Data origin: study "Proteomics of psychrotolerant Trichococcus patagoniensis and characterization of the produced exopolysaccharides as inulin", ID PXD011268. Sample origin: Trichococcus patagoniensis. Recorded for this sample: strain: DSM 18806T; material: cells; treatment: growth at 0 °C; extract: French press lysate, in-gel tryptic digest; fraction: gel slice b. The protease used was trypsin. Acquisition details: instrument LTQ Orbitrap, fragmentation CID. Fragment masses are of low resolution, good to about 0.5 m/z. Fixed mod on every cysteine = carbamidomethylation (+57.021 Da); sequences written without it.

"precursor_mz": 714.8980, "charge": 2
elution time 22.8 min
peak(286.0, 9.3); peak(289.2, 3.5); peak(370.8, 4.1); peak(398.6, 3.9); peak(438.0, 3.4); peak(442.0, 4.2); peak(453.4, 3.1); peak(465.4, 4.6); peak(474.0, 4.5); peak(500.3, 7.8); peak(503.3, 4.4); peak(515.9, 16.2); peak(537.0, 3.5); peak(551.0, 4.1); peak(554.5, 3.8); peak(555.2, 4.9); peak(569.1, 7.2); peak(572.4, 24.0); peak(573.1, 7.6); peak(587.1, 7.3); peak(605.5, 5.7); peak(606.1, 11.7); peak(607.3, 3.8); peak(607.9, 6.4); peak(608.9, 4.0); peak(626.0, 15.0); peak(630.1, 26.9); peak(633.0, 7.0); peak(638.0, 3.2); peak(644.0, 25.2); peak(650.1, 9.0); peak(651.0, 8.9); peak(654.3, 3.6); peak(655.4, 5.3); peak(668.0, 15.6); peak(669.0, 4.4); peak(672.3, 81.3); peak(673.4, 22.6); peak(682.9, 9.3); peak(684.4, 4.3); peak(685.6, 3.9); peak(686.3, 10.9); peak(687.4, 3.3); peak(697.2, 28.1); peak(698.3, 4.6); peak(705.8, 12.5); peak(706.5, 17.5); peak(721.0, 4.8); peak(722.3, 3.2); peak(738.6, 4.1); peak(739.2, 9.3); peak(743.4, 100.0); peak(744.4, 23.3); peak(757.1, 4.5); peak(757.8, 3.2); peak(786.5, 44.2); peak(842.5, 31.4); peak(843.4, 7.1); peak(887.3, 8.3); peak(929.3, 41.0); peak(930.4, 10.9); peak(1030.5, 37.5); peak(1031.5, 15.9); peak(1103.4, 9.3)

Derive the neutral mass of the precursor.
The expression (m/z − 1.00728) × 2 evaluates to 1427.781 Da.

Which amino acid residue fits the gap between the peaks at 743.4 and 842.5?
Here the gap is 99.1, a match for valine (V) with its residue mass of 99.1.

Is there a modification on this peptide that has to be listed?
The answer is no.

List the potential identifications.
  GIDITSVAPTGKGGR - firm

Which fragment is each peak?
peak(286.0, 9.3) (b3); peak(289.2, 3.5) (y3); peak(370.8, 4.1) (?); peak(398.6, 3.9) (?); peak(438.0, 3.4) (?); peak(442.0, 4.2) (?); peak(453.4, 3.1) (?); peak(465.4, 4.6) (?); peak(474.0, 4.5) (?); peak(500.3, 7.8) (b5); peak(503.3, 4.4) (?); peak(515.9, 16.2) (y11++); peak(537.0, 3.5) (?); peak(551.0, 4.1) (?); peak(554.5, 3.8) (?); peak(555.2, 4.9) (?); peak(569.1, 7.2) (b6-H2O); peak(572.4, 24.0) (y12++); peak(573.1, 7.6) (?); peak(587.1, 7.3) (?); peak(605.5, 5.7) (?); peak(606.1, 11.7) (?); peak(607.3, 3.8) (?); peak(607.9, 6.4) (?); peak(608.9, 4.0) (?); peak(626.0, 15.0) (?); peak(630.1, 26.9) (y13++); peak(633.0, 7.0) (?); peak(638.0, 3.2) (?); peak(644.0, 25.2) (?); peak(650.1, 9.0) (?); peak(651.0, 8.9) (?); peak(654.3, 3.6) (y7-H2O); peak(655.4, 5.3) (?); peak(668.0, 15.6) (?); peak(669.0, 4.4) (?); peak(672.3, 81.3) (y7); peak(673.4, 22.6) (y7 iso1); peak(682.9, 9.3) (?); peak(684.4, 4.3) (?); peak(685.6, 3.9) (?); peak(686.3, 10.9) (b7); peak(687.4, 3.3) (b7 iso1); peak(697.2, 28.1) (?); peak(698.3, 4.6) (?); peak(705.8, 12.5) (prec-H2O++); peak(706.5, 17.5) (?); peak(721.0, 4.8) (?); peak(722.3, 3.2) (?); peak(738.6, 4.1) (?); peak(739.2, 9.3) (b8-H2O); peak(743.4, 100.0) (y8); peak(744.4, 23.3) (y8 iso1); peak(757.1, 4.5) (?); peak(757.8, 3.2) (?); peak(786.5, 44.2) (?); peak(842.5, 31.4) (y9); peak(843.4, 7.1) (y9 iso1); peak(887.3, 8.3) (?); peak(929.3, 41.0) (y10); peak(930.4, 10.9) (y10 iso1); peak(1030.5, 37.5) (y11); peak(1031.5, 15.9) (y11 iso1); peak(1103.4, 9.3) (?)

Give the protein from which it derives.
Dihydrolipoamide acetyltransferase component of pyruvate dehydrogenase complex (C8U37_101219, A0A2T5IRD0), residues 240 to 254.